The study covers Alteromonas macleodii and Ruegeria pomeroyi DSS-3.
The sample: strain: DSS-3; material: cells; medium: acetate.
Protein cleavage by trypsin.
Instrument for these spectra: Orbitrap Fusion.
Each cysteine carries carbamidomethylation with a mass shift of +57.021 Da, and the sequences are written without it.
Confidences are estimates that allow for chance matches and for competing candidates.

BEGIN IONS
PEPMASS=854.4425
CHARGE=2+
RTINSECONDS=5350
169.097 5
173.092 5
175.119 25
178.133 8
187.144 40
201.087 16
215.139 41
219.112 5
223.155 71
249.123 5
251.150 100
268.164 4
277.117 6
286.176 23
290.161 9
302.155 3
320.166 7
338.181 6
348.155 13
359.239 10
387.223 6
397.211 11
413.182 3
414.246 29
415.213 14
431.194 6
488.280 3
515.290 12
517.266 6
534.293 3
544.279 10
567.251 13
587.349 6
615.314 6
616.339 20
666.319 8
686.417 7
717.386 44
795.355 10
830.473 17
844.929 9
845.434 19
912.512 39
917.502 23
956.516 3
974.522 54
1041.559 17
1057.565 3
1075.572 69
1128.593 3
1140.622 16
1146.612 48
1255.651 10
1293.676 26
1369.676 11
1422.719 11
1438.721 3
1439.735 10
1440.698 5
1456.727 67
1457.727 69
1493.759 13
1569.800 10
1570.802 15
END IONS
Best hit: TLAEFATGSITTTPAAR
Confidence: 0.90
Alternatives: none found
PTMs: none
Bond coverage: 13 of 16
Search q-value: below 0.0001
Taxon: Ruegeria pomeroyi
Measured neutral mass: 1706.870 Da
Fragment annotation:
169.097 → int. PA
173.092 → int. AT
175.119 → y1+
187.144 → a2+
201.087 → int. AE
215.139 → b2+
219.112 → int. FA
249.123 → int. EF-CO
268.164 → b3-H2O+
277.117 → int. EF
286.176 → b3+
348.155 → int. AEF
387.223 → a4+
397.211 → b4-H2O+
414.246 → y4+
415.213 → b4+
515.290 → y5+
544.279 → b5-H2O+
615.314 → b6-H2O+
616.339 → y6+
717.386 → y7+
830.473 → y8+
845.434 → parent-H2O++
917.502 → y9+
956.516 → y10-H2O+
974.522 → y10+
1057.565 → y11-H2O+
1075.572 → y11+
1128.593 → y12-H2O+
1146.612 → y12+
1293.676 → y13+
1422.719 → y14+
1493.759 → y15+
Likely interfering peptide: HLSNDVEPEVVEALR [z=2] - b2+ 251.150, b3+ 338.181, y3+ 359.239, y4+ 488.280, b5+ 567.251, y5+ 587.349, b6+ 666.319, y6+ 686.417, y8+ 912.512, y9+ 1041.559, y10+ 1140.622, y11+ 1255.651, y13+ 1456.727, y14+ 1569.800